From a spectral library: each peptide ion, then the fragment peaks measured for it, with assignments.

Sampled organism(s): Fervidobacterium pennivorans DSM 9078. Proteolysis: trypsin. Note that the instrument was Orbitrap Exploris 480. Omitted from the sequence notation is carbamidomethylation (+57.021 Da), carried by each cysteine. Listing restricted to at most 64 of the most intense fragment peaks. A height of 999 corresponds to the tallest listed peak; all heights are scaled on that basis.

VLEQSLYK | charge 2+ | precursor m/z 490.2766
129.102	339	y1-H2O
130.086	121	y1-NH3
136.076	958	imm(Y)
141.066	173	?
143.118	103	?
147.112	353	y1
159.076	122	?
169.060	336	?
173.128	298	?
185.165	999	a2
187.072	457	?
199.180	990	?
201.123	252	?
204.134	190	?
213.159	275	b2
223.107	769	?
226.532	115	?
226.565	349	?
227.175	246	?
235.144	173	?
240.098	116	?
251.102	383	?
254.149	235	?
258.104	128	?
275.124	287	?
282.144	114	?
284.198	96	?
296.651	223	?
300.156	187	?
301.153	115	?
310.176	252	y2
318.178	322	?
327.132	178	?
346.179	313	?
367.233	433	?
374.192	116	?
395.227	120	?
427.715	277	?
437.225	119	?
438.210	209	?
440.212	158	?
455.236	739	?
458.222	98	int. LEQS
462.723	137	?
471.232	997	?
472.229	100	?
487.231	130	?
510.290	176	y4
527.775	409	?
574.285	182	?
575.275	175	?
592.294	941	?
621.327	114	y5-NH3
624.288	127	?
638.347	165	y5
691.362	526	?
738.343	128	?
749.379	141	y6-H2O
767.391	773	y6
854.426	329	?
880.475	447	y7
923.447	111	?
924.452	146	?
941.457	902	?
P(correct): 99%

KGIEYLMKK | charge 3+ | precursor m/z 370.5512
120.081	84	?
128.106	49	?
129.054	260	?
129.102	718	y1-H2O
130.086	71	y1-NH3
136.076	594	imm(Y)
143.118	249	?
147.065	122	?
147.112	143	y1
169.097	46	b2-NH3
171.113	100	?
173.128	999	?
175.118	93	?
201.123	111	?
203.627	26	y3++
212.139	28	?
226.552	147	?
238.618	37	?
245.126	26	?
249.159	29	?
257.197	33	y2-H2O
260.141	109	?
262.151	53	?
267.000	32	?
270.618	41	?
275.208	159	y2
276.099	21	?
277.155	23	?
278.153	28	?
282.181	52	b3-NH3
285.009	395	?
299.062	26	?
299.207	61	b3
300.154	38	int. GIE
338.678	25	?
345.186	24	?
353.222	21	?
355.070	480	?
364.874	59	p-NH3+++
383.223	33	?
393.188	67	?
406.250	211	y3
409.184	46	?
410.239	34	b4-H2O
411.224	141	b4-NH3
428.249	97	b4
436.213	31	?
449.202	57	?
459.204	30	?
464.208	29	?
476.228	525	?
491.274	32	y8++
519.333	120	y4
540.226	457	?
546.293	31	?
563.316	30	a5
573.302	26	b5-H2O
574.286	51	b5-NH3
591.312	106	b5
603.357	25	?
641.300	37	?
682.393	60	y5
793.426	26	y6-H2O
811.437	83	y6
P(correct): 99%